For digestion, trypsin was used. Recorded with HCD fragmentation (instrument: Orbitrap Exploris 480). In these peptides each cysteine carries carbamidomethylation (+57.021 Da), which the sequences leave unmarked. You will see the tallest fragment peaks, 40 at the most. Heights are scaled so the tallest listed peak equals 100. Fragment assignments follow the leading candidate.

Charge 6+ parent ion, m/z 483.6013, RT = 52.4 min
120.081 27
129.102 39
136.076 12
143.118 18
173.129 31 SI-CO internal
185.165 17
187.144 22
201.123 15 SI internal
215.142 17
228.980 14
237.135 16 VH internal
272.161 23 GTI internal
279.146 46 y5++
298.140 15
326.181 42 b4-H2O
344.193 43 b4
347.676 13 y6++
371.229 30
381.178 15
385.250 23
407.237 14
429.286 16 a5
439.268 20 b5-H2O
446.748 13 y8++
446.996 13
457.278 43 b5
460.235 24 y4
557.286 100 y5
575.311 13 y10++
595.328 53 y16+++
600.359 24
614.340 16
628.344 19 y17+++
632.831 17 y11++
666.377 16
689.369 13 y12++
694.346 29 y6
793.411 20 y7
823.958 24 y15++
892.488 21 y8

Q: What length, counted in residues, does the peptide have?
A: Residue count: 27.

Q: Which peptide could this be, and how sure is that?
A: KGGTIEDSILVHGLVLDKEVVHPGMPR (very strong)

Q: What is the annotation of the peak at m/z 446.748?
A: Ion: y8++. m/z: 446.748. Corresponds to the last 8 residues (VVHPGMPR), charge 2+.

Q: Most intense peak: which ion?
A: The signal at m/z 557.286 is annotated y5: the last 5 residues (PGMPR), charge 1+.

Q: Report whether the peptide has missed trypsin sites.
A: Missed after K1 and K18; count 2.